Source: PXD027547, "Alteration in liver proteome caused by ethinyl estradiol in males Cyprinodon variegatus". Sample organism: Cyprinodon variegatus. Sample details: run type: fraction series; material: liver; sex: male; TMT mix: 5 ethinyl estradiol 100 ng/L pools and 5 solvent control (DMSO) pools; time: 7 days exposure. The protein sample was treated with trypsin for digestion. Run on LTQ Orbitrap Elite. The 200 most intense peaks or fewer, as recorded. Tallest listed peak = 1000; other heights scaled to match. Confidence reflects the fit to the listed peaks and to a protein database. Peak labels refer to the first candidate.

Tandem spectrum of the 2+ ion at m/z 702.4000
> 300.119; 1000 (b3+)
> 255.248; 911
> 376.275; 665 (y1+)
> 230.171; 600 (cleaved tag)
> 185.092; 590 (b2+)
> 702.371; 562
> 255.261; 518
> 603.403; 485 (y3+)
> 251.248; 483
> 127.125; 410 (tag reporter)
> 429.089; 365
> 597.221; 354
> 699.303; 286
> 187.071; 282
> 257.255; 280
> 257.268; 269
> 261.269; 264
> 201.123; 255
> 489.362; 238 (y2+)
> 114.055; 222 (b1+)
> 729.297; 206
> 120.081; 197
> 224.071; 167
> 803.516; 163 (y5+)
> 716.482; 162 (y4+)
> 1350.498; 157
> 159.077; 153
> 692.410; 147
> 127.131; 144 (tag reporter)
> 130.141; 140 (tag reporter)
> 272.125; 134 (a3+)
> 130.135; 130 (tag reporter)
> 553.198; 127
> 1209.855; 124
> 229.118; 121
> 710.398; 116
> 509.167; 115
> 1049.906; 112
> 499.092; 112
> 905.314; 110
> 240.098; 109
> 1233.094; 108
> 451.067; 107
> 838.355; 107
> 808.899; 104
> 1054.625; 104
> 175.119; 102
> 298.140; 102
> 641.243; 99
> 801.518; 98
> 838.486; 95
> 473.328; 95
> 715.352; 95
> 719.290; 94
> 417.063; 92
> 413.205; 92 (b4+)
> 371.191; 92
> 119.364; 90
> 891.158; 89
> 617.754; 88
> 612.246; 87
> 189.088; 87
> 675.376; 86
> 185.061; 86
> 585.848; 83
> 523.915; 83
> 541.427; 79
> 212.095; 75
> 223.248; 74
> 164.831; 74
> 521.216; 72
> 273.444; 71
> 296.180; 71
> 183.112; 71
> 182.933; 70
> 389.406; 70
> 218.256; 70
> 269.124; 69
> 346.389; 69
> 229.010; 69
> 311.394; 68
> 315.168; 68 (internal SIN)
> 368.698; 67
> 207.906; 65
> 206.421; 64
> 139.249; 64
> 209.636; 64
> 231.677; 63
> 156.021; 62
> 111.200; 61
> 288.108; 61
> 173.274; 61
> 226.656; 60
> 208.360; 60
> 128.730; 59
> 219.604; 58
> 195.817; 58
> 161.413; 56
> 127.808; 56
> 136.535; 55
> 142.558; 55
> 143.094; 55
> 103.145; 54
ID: (ac)-AADLSTSINIK(tmt) (0.99)
Formula: C58[13C]4H107N14[15N]O21; Calculated mass: 1402.7870 Da; Error: -1.1 ppm; Bonds covered: 9 of 10; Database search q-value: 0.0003; Protein match: Sidoreflexin (A0A3Q2D955); Location: 2-12; Observed mass: 1402.785 Da